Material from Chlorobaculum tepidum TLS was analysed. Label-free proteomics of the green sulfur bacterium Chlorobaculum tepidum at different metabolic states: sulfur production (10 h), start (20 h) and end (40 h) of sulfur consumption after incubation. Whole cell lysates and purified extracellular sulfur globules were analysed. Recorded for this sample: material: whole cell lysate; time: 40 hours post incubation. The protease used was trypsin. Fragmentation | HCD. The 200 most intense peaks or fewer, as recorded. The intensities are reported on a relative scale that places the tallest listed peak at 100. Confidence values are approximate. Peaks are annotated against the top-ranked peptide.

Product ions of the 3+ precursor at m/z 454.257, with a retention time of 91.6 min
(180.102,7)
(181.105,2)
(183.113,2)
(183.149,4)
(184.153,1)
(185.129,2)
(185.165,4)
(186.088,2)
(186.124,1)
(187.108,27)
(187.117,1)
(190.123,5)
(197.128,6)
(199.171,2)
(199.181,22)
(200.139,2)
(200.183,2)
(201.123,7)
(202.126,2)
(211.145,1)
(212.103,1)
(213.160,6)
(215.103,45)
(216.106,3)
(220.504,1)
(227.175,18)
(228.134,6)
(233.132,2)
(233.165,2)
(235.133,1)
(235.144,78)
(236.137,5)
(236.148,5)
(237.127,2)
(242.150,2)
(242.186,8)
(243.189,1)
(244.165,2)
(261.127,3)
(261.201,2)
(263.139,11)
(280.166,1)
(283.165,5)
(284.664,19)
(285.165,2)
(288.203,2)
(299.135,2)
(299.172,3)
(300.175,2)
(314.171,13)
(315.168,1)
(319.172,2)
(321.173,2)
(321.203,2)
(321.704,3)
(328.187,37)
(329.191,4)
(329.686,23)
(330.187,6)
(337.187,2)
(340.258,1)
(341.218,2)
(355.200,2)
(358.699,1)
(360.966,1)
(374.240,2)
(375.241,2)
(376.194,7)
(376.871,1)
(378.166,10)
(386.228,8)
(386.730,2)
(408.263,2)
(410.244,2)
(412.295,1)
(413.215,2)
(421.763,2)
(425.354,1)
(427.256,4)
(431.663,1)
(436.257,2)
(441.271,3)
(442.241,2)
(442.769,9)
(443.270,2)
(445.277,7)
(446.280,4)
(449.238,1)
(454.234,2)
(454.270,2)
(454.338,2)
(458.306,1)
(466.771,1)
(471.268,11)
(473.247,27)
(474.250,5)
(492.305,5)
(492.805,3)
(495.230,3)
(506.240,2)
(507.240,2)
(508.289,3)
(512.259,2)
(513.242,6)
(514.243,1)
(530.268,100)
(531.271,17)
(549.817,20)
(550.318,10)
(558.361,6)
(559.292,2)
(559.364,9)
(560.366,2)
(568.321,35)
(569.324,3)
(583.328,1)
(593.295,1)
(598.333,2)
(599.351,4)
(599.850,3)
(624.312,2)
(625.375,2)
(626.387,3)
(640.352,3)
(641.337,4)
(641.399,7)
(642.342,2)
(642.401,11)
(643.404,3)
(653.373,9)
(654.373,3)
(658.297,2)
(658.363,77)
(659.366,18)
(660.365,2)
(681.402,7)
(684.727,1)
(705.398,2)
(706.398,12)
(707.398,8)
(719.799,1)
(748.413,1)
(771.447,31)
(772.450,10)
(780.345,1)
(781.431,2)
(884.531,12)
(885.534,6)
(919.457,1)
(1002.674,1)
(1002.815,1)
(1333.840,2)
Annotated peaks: 185.17 = int. VL-CO, 186.12 = int. KG, 187.11 = int. VD-CO, 199.18 = int. LI-CO, 200.18 = int. LI-CO+i, 212.10 = int. GPG, 213.16 = int. VL, 215.10 = int. VD, 216.11 = int. VD+i, 227.18 = int. LI, 235.14 = a2, 236.15 = a2+i, 237.13 = y5^2, 242.19 = int. IK, 243.19 = int. IK+i, 263.14 = b2, 299.14 = int. GPGS, 314.17 = int. VDV, 319.17 = y3, 321.17 = y7-NH3^2, 328.19 = int. DVL, 329.19 = int. DVL+i, 329.69 = y7^2, 330.19 = y7^2+i, 376.19 = y4, 378.17 = b3, 386.23 = y8^2, 386.73 = y8^2+i, 412.30 = int. LIKG, 427.26 = int. VDVL, 441.27 = int. DVLI, 442.77 = y9^2, 443.27 = y9^2+i, 454.34 = int. VLIK, 473.25 = y5, 474.25 = y5+i, 492.31 = y10^2, 492.81 = y10^2+i, 512.26 = y6-H2O, 513.24 = y6-NH3, 514.24 = y6-NH3+i, 530.27 = y6, 531.27 = y6+i, 549.82 = y11^2, 550.32 = y11^2+i, 599.35 = y12^2, 599.85 = y12^2+i, 640.35 = y7-H2O, 641.34 = y7-NH3, 642.34 = y7-NH3+i, 658.36 = y7, 659.37 = y7+i, 660.37 = y7+2i, 771.45 = y8, 772.45 = y8+i, 884.53 = y9, 885.53 = y9+i
Putative peptide: YVDVLIKGPGSGR
Estimated confidence: 99%
Modified residues: none
Calculated mass: 1359.7510 Da
Explained intensity: 70%
Backbone bonds with an ion: 10 of 12
Organism: Chlorobaculum tepidum
Further peaks fit a co-eluting peptide: SLM[+15.9949]LANLK (2+, m/z 453.26): 201.12 = b2, 374.24 = y3, 445.28 = y4, 558.36 = y5, 705.40 = y6